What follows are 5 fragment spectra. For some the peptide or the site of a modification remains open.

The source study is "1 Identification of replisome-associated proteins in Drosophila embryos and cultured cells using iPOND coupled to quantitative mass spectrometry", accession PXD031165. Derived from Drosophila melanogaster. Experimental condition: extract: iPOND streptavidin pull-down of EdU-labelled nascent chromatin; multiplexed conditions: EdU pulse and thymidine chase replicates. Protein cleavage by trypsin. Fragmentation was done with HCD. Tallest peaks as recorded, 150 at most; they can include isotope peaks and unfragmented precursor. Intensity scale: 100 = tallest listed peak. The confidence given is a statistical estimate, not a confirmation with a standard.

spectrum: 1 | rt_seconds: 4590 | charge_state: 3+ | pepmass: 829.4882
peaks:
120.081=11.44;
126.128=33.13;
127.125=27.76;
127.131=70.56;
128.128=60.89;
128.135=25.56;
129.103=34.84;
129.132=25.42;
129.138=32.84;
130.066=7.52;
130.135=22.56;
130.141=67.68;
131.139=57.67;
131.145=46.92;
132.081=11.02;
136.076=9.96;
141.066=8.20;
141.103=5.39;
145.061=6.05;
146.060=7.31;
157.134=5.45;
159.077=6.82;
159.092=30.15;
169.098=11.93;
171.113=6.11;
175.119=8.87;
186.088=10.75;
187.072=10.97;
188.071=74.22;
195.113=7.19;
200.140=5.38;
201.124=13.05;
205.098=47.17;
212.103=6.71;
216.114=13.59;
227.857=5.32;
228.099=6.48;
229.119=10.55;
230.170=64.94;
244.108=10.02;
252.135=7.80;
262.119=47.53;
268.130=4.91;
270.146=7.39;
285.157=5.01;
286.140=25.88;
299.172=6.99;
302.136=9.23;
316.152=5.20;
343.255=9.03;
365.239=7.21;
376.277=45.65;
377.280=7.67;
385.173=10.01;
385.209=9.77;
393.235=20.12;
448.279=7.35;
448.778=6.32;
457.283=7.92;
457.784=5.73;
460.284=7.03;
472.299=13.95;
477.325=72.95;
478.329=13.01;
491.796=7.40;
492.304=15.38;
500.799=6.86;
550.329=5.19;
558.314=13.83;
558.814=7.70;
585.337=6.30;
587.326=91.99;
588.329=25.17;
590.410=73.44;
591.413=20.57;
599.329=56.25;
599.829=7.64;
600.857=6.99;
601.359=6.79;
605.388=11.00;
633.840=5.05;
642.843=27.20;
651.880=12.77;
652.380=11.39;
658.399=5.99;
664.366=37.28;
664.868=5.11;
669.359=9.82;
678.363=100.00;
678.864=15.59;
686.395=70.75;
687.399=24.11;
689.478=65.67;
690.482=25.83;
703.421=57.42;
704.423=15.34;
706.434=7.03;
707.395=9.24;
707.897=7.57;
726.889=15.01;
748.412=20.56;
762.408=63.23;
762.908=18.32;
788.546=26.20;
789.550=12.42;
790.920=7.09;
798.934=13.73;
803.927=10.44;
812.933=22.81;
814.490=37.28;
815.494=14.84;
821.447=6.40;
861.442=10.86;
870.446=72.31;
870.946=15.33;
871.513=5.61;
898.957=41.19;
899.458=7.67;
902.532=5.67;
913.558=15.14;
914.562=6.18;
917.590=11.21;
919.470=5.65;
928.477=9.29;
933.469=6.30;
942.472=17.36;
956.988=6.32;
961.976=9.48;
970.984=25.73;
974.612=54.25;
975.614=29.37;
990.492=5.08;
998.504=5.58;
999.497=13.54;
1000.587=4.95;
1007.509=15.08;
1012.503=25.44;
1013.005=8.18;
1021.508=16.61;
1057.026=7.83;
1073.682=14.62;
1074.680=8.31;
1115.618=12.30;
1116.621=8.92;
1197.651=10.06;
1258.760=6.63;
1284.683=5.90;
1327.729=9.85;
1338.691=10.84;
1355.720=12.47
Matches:
- LEDVK(+229.16)VSDLGQVGEVVITK(+229.16) (0.99)
Calculated monoisotopic mass: 2485.4409 Da; Precursor mass error: +0.8 ppm; Backbone bonds with an ion: 13 of 18; From protein: Heat shock protein 60A (Hsp60A, O02649); Taxon: Drosophila melanogaster
Identified fragments:
ion	m/z
y3	590.410
y2	477.325
tag reporter	127.131
tag reporter	130.141
y4	689.478
intact tag	230.170
tag reporter	128.128
tag reporter	131.139
y7	974.612
tag reporter	131.145
y1	376.277
b5	814.490
tag reporter	126.128
tag reporter	129.138
y7 isotope	975.614
tag reporter	127.125
y5	788.546
internal DLG	286.140
y4 isotope	690.482
tag reporter	128.135
tag reporter	129.132
tag reporter	130.135
y3 isotope	591.413
b12-NH3^2+	748.412
b6	913.558
b5 isotope	815.494
y8	1073.682
b8^2+	558.314
y2 isotope	478.329
y5 isotope	789.550
b8	1115.618
y6	917.590
internal VGEV	385.209
b11^2+	707.395
internal VSD	302.136
b8 isotope	1116.621
y8 isotope	1074.680
b6^2+	457.283
b8^2+ isotope	558.814
y1 isotope	377.280
b11^2+ isotope	707.897
b7-H2O^2+	491.796
b6-H2O^2+	448.279
internal LGQ	299.172
b7^2+	500.799
y10	1258.760
b6-H2O^2+ isotope	448.778
b6 isotope	914.562
b6^2+ isotope	457.784
internal SDL	316.152
internal GQV	285.157
b7	1000.587

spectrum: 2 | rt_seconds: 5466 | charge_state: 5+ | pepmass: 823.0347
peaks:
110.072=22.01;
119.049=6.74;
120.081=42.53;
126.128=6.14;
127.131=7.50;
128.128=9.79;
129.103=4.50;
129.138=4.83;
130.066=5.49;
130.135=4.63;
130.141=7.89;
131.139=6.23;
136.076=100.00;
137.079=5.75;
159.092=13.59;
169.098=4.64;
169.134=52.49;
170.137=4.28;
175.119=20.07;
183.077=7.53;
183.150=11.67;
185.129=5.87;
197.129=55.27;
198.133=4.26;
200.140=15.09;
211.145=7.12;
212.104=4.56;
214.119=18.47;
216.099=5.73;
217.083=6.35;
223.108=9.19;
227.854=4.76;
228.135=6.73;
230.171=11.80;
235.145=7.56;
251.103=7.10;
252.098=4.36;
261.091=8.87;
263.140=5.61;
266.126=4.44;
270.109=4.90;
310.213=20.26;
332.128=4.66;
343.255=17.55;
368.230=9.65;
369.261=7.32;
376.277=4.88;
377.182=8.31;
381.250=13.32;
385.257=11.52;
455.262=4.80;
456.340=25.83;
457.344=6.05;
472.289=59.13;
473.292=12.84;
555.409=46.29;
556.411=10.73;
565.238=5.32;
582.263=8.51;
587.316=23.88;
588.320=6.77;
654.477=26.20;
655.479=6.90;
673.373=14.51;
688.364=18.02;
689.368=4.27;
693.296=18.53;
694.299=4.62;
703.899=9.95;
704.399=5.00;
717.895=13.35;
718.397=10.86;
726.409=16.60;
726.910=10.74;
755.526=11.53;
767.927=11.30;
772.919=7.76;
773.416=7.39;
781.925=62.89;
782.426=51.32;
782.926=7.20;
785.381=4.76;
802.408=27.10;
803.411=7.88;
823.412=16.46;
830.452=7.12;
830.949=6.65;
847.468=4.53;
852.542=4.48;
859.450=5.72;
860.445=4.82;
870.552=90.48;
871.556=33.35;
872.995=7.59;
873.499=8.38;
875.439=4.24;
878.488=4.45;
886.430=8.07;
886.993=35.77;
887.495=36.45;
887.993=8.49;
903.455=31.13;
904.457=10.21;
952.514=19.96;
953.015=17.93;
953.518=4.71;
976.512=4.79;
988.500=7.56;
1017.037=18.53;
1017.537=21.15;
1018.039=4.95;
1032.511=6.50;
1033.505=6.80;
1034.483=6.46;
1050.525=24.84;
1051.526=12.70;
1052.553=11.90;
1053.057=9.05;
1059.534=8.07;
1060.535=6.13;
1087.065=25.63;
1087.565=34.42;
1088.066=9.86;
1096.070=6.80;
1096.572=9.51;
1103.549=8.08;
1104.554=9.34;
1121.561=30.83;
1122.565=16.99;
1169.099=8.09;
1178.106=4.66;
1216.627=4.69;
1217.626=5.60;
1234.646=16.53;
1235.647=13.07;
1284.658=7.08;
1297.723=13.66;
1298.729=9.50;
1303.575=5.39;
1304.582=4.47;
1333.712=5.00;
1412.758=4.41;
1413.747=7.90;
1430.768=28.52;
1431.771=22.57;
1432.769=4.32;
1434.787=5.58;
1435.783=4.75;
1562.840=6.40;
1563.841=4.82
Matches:
- (+229.16)-LLVVTDPNTDHQPIMEASYVNIPVIAFTNTDSPLR via the M+1 peak (0.95)
Calculated monoisotopic mass: 4109.1346 Da; Backbone bonds with an ion: 27 of 34
Identified fragments:
ion	m/z
imm. Y	136.076
b6	870.552
b12^2+	781.925
y4	472.289
internal PV	197.129
internal PV-CO	169.134
b12^2+ isotope	782.426
b3	555.409
imm. F	120.081
b14^2+ isotope	887.495
b14^2+	886.993
b18-H2O^2+ isotope	1087.565
b6 isotope	871.556
y8	903.455
y10	1121.561
y13	1430.768
y7	802.408
b4	654.477
b2	456.340
b18-H2O^2+	1087.065
y9	1050.525
y5	587.316
y13 isotope	1431.771
imm. H	110.072
b16^2+ isotope	1017.537
internal IPV	310.213
y1	175.119
b15^2+	952.514
internal PNTDHQ	693.296
b16^2+	1017.037
internal VN	214.119
y6	688.364
b15^2+ isotope	953.015
b1	343.255
y10 isotope	1122.565
y11	1234.646
b10	1297.723
b11^2+	717.895
internal PVIA	381.250
y11 isotope	1235.647
y4 isotope	473.292
y9 isotope	1051.526
b17^2+	1052.553
intact tag	230.171
internal PI-CO	183.150
b5	755.526
y3	385.257
b11^2+ isotope	718.397
b3 isotope	556.411
y8 isotope	904.457
b18-H2O^2+ 2nd isotope	1088.066
tag reporter	128.128
y3-NH3	368.230
b18^2+ isotope	1096.572
b10 isotope	1298.729
y10-H2O isotope	1104.554
internal SY-CO	223.108
b17^2+ isotope	1053.057
internal ME	261.091
b14^2+ 2nd isotope	887.993
internal YVN	377.182
b19-NH3^2+	1169.099
y10-H2O	1103.549
y8-NH3	886.430
y13-NH3	1413.747
tag reporter	130.141
y7 isotope	803.411
b12-H2O^2+	772.919
internal YV-CO	235.145
tag reporter	127.131
b12-H2O^2+ isotope	773.416
b12^2+ 2nd isotope	782.926
internal PI	211.145
b13^2+	830.452
internal SY	251.103
b4 isotope	655.479
y9-NH3	1033.505
b18^2+	1096.070
y5 isotope	588.320
y4-NH3^2+	228.135
b13^2+ isotope	830.949
y9-H2O	1032.511
b12	1562.840
internal TD	217.083
tag reporter	131.139
tag reporter	126.128
b2 isotope	457.344
internal IA	185.129
imm. Y isotope	137.079
internal NT	216.099
internal YV	263.140
y11-NH3	1217.626
b11	1434.787
internal PNTDH	565.238
y12	1333.712
b16^2+ 2nd isotope	1018.039
tag reporter	129.138
b12 isotope	1563.841
y4-NH3	455.262
y7-NH3	785.381
b11 isotope	1435.783
b15^2+ 2nd isotope	953.518
y11-H2O	1216.627
internal MEA	332.128
tag reporter	130.135
internal PNTDHQ isotope	694.299
internal PN	212.104
b6-H2O	852.542
b14-NH3^2+	878.488
internal HQ	266.126
y13-H2O	1412.758
y13 2nd isotope	1432.769
internal PV-CO isotope	170.137
y6 isotope	689.368
internal PV isotope	198.133

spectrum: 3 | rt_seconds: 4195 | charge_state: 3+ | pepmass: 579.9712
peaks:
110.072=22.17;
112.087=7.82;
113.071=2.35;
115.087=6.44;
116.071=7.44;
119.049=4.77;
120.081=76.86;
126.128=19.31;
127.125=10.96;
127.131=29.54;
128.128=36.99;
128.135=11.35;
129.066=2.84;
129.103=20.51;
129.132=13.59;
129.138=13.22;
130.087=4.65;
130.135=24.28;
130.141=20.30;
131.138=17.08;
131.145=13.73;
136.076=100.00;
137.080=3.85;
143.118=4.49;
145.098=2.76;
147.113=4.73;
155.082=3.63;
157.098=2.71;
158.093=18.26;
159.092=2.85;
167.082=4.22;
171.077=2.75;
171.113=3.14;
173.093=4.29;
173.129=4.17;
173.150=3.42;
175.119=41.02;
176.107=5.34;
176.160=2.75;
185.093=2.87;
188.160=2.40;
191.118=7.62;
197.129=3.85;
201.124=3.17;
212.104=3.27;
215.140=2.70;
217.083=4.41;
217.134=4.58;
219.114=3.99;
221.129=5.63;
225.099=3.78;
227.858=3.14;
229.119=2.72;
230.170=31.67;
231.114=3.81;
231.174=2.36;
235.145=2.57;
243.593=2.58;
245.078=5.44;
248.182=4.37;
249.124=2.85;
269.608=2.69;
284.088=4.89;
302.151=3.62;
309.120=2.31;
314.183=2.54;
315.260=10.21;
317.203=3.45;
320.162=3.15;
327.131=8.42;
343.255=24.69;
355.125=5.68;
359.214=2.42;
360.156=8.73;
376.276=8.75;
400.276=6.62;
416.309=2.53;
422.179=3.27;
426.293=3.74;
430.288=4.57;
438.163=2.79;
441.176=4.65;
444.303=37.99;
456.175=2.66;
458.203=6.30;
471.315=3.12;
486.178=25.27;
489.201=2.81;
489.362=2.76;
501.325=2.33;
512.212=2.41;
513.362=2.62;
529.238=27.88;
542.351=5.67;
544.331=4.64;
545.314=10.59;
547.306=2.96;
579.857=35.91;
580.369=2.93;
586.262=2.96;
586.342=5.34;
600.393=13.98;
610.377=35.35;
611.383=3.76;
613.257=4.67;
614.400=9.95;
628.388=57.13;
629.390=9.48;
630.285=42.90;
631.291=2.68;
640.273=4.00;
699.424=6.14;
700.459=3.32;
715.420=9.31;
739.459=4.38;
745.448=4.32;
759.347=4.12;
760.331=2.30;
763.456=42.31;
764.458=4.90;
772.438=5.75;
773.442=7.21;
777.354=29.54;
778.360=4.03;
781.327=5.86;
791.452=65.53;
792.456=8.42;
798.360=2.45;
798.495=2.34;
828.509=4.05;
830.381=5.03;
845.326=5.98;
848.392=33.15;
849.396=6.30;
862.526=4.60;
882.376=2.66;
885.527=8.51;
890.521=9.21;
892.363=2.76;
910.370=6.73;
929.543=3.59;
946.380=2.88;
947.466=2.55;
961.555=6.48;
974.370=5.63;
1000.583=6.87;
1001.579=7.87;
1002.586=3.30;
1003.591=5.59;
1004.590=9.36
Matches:
- (+229.16)-ITPSYVAFTAD(-18.01)GER (0.80)
- (+229.16)-ITPSYVAFTADGE(-18.01)R (0.10)
The fragments leave the site open.
From protein: Endoplasmic reticulum chaperone BiP (Hsc70-3, P29844); Taxon: Drosophila melanogaster
Identified fragments for the first candidate:
ion	m/z
imm. Y	136.076
imm. F	120.081
b5	791.452
b4	628.388
y6	630.285
a5	763.456
y1	175.119
b2	444.303
tag reporter	128.128
b4-H2O	610.377
y8	848.392
intact tag	230.170
tag reporter	127.131
y7	777.354
y5	529.238
b1	343.255
tag reporter	130.135
tag reporter	130.141
tag reporter	126.128
y1-NH3	158.093
tag reporter	131.138
a4	600.393
tag reporter	131.145
tag reporter	129.132
tag reporter	129.138
tag reporter	128.135
tag reporter	127.125
a1	315.260
b4 isotope	629.390
b6	890.521
b5 isotope	792.456
internal TAD(-18.01)G	327.131
imm. R-NH3	112.087
internal AF-CO	191.118
b5-H2O	773.442
b7	961.555
y4	458.203
y8 isotope	849.396
internal AD(-18.01)GE	355.125
internal FT-CO	221.129
y8-H2O	830.381
a5 isotope	764.458
internal D(-18.01)GE	284.088
y6-NH3	613.257
y4-NH3	441.176
a6	862.526
internal VA-CO	143.118
internal TA	173.093
internal PS-H2O	167.082
y7-H2O	759.347
y7 isotope	778.360
internal AF	219.114
imm. Y isotope	137.080
internal FT-H2O	231.114
b4-H2O isotope	611.383
b2-H2O	426.293
internal TA-H2O	155.082
internal AFT-H2O	302.151
internal AFT	320.162
internal VA	171.113
internal PS	185.093
internal FT	249.124
internal TA-CO	145.098
internal PS-CO	157.098
y6 isotope	631.291
a3	513.362
y9	947.466
a2	416.309
y5-NH3	512.212
intact tag isotope	231.174
y7-NH3	760.331

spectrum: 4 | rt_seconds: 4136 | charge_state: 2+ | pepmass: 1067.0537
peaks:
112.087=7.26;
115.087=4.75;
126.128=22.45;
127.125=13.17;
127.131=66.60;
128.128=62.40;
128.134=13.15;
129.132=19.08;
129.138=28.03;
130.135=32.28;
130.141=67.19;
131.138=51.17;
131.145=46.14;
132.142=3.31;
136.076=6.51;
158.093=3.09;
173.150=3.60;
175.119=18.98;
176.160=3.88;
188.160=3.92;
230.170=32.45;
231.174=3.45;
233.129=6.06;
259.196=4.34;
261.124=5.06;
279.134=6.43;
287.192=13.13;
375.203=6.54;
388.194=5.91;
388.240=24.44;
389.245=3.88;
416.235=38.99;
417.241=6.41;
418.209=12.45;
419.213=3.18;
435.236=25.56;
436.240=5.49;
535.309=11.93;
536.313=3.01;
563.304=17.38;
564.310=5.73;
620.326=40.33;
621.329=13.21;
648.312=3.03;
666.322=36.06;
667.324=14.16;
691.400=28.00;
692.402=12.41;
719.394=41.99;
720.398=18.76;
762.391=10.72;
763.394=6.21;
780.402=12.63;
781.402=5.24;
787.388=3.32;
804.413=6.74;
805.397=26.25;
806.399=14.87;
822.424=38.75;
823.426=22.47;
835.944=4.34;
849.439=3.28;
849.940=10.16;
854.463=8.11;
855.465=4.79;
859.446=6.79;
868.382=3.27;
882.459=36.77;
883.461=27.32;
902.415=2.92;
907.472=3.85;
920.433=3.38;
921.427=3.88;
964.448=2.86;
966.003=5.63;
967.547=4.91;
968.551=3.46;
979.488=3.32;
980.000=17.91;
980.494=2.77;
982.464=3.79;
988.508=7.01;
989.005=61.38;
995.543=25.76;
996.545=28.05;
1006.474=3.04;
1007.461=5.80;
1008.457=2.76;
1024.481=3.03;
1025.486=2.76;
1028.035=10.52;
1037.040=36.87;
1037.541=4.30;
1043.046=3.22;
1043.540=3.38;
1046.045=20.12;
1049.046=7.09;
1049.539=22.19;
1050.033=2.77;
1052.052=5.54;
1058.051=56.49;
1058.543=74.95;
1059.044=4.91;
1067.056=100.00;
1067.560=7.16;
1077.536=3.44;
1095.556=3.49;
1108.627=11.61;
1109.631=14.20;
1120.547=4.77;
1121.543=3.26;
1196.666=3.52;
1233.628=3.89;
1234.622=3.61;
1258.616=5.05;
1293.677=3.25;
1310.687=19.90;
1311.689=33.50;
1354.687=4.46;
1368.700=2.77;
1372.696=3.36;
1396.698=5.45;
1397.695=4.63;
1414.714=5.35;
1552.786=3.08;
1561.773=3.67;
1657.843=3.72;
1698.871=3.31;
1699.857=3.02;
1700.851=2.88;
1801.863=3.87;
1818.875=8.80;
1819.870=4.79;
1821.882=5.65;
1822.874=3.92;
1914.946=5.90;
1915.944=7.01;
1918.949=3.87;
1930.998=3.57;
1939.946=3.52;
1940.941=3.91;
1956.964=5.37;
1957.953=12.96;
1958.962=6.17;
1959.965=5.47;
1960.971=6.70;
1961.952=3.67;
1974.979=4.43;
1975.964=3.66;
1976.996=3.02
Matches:
- (+229.16)-GEFGVYLISDGSSRPYR via the M+1 peak (0.99)
Calculated monoisotopic mass: 2131.0901 Da; Backbone bonds with an ion: 11 of 16; From protein: Complex I-49kD (ND-49, Q9V4E0); Taxon: Drosophila melanogaster
Identified fragments:
ion	m/z
tag reporter	130.141
tag reporter	127.131
tag reporter	128.128
p-NH3^2+	1058.051
tag reporter	131.138
tag reporter	131.145
b5	719.394
b4	620.326
b2	416.235
y7	822.424
b6	882.459
b10 isotope	1311.689
intact tag	230.170
tag reporter	130.135
b7 isotope	996.545
tag reporter	129.138
a5	691.400
b6 isotope	883.461
y7-NH3	805.397
b7	995.543
y3	435.236
a2	388.240
y7 isotope	823.426
tag reporter	126.128
b10	1310.687
tag reporter	129.132
y1	175.119
b5 isotope	720.398
b3	563.304
y7-NH3 isotope	806.399
b8 isotope	1109.631
b4 isotope	621.329
tag reporter	127.125
tag reporter	128.134
b1	287.192
y3-NH3	418.209
a5 isotope	692.402
a3	535.309
b8	1108.627
y15-H2O^2+	849.940
a6	854.463
imm. R-NH3	112.087
y7-H2O	804.413
imm. Y	136.076
b2 isotope	417.241
internal PY-CO	233.129
internal GSSR	388.194
y9-NH3	1007.461
b3 isotope	564.310
y3 isotope	436.240
y12-NH3	1396.698
internal PY	261.124
a7	967.547
a6 isotope	855.465
y10-NH3	1120.547
y12-NH3 isotope	1397.695
a1	259.196
y11-NH3	1233.628
a2 isotope	389.245
y11-NH3 isotope	1234.622
a7 isotope	968.551
intact tag isotope	231.174
y8-NH3	920.433
tag reporter isotope	132.142
y15-H2O	1698.871
b14^2+	849.439
y10-NH3 isotope	1121.543
y3-NH3 isotope	419.213
y1-NH3	158.093
y14-NH3	1552.786
y9-H2O	1006.474
y9	1024.481
a3 isotope	536.313
y9-NH3 isotope	1008.457
y9 isotope	1025.486

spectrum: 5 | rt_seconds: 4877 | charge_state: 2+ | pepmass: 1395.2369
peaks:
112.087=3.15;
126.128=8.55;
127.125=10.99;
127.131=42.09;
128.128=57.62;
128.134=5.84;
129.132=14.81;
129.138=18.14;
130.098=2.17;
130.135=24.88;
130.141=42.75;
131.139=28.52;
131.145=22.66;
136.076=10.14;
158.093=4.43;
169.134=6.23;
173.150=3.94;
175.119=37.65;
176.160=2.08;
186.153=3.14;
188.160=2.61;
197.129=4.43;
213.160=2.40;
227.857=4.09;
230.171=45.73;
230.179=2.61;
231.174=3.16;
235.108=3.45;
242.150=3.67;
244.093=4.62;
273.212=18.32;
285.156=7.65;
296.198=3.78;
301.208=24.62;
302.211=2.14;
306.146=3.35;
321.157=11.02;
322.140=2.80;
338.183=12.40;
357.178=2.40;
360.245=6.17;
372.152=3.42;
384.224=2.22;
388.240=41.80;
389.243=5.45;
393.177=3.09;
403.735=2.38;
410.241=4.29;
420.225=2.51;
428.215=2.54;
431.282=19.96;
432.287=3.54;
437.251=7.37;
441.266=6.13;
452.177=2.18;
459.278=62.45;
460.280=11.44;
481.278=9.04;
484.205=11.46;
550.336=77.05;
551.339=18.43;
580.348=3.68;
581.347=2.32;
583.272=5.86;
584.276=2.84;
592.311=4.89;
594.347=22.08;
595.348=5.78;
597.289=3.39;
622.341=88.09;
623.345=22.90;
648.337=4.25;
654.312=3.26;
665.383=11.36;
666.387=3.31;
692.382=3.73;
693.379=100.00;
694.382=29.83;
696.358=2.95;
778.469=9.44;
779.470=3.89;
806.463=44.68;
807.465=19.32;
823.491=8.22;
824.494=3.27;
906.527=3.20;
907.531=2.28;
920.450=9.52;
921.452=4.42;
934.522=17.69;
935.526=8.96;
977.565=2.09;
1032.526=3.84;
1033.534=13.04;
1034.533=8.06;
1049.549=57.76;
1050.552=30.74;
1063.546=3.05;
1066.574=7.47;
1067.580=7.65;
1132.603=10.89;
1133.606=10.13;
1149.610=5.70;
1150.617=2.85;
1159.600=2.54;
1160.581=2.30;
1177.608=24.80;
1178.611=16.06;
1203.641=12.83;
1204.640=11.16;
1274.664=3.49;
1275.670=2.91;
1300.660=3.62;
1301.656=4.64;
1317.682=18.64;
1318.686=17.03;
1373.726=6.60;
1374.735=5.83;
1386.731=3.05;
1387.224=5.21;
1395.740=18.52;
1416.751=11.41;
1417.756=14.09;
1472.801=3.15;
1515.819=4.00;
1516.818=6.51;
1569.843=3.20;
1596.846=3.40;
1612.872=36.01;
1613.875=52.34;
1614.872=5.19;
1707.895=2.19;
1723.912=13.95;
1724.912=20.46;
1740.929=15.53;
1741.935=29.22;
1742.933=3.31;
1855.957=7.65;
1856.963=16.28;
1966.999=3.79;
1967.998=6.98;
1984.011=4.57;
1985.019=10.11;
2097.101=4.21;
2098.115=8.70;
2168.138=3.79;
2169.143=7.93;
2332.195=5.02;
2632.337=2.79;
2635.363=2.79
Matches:
- (+229.16)-ASAYALQDQPVVNAVID(-18.01)GTDIVYR (0.60)
- (+229.16)-ASAYALQDQPVVNAVIDGTD(-18.01)IVYR (0.15)
- (+229.16)-ASAYALQDQPVVNAVIDGT(-18.01)DIVYR (0.10)
The fragments leave the site open.
From protein: Dihydrolipoyllysine-residue succinyltransferase component of 2-oxoglutarate dehydrogenase complex, mitochondrial (Dlst, Q9VGQ1); Taxon: Drosophila melanogaster
Identified fragments for the first candidate:
ion	m/z
b5	693.379
b4	622.341
y4	550.336
b3	459.278
b8	1049.549
tag reporter	128.128
y15 isotope	1613.875
intact tag	230.171
b6	806.463
tag reporter	130.141
tag reporter	127.131
b2	388.240
y1	175.119
y15	1612.872
b8 isotope	1050.552
b5 isotope	694.382
y16 isotope	1741.935
tag reporter	131.139
tag reporter	130.135
b9	1177.608
b1	301.208
b4 isotope	623.345
tag reporter	131.145
a4	594.347
y16-NH3 isotope	1724.912
a3	431.282
b6 isotope	807.465
y12	1317.682
y4 isotope	551.339
a1	273.212
tag reporter	129.138
b7	934.522
y12 isotope	1318.686
y17 isotope	1856.963
b9 isotope	1178.611
y16	1740.929
tag reporter	129.132
y13 isotope	1417.756
y16-NH3	1723.912
y9	1033.534
y11	1203.641
y2	338.183
b3 isotope	460.280
y13	1416.751
a5	665.383
y11 isotope	1204.640
y2-NH3	321.157
tag reporter	127.125
y10	1132.603
imm. Y	136.076
y10 isotope	1133.606
y18 isotope	1985.019
y8	920.450
a6	778.469
internal PVVNA	481.278
b7 isotope	935.526
y19 isotope	2098.115
tag reporter	126.128
y9 isotope	1034.533
y20 isotope	2169.143
y17	1855.957
internal VNA	285.156
y3	437.251
y18-NH3 isotope	1967.998
b11	1373.726
y14 isotope	1516.818
internal PV-CO	169.134
a2	360.245
b3-H2O	441.266
tag reporter	128.134
b11 isotope	1374.735
a4 isotope	595.348
a9	1149.610
b2 isotope	389.243
p-NH3^2+ isotope	1387.224
y15 2nd isotope	1614.872
y12-NH3 isotope	1301.656
internal QD	244.093
y18	1984.011
y1-NH3	158.093
internal PV	197.129
y8 isotope	921.452
internal PVVN	410.241
y5-NH3	648.337
y19	2097.101
y14	1515.819
a6 isotope	779.470
b8-NH3	1032.526
y18-NH3	1966.999
y20	2168.138
internal PVV	296.198
internal PVVNAV	580.348
internal LQ	242.150
y12-NH3	1300.660
a3 isotope	432.287
b10	1274.664
internal AY	235.108
internal QDQ	372.152
internal AYA	306.146
y16 2nd isotope	1742.933
a5 isotope	666.387
a7	906.527
intact tag isotope	231.174
b12	1472.801
imm. R-NH3	112.087
internal SAYA	393.177
p-NH3^2+	1386.731
b10 isotope	1275.670
a9 isotope	1150.617
internal SAY	322.140
internal ALQD	428.215
b9-H2O	1159.600
y3-NH3	420.225
internal VI	213.160
internal LQD	357.178
internal PVVNAV isotope	581.347
b9-NH3	1160.581
a7 isotope	907.531
internal VVNA	384.224
b1 isotope	302.211